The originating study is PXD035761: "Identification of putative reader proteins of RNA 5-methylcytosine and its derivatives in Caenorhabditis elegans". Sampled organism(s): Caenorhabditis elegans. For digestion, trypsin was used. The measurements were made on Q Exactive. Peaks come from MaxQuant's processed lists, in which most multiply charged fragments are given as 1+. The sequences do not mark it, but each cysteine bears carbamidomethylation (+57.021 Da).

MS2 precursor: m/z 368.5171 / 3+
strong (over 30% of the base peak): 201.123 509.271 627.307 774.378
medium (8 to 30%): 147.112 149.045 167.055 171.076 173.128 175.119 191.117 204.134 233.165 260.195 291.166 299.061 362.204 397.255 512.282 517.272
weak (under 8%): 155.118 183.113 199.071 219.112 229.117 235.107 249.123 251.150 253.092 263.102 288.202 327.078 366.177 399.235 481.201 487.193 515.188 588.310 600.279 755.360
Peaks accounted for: y1 = 147.112, b2-H2O = 199.071, y2 = 260.195, int DHI = 366.177, y3 = 397.255, int DDHI = 481.201, y4 = 512.282, int FDDH = 515.188, y5 = 627.307, y6 = 774.378
Peptide call: ESLFDDHIK
Confidence in the match: 0.99
Modifications: none; Elemental formula: C49H74N12O17; Calculated mass: 1102.5295 Da; Error: -0.0 ppm; Backbone bonds with an ion: 6 of 8; Protein's organism: Caenorhabditis elegans; Residues whose order the peaks leave open: E1-L3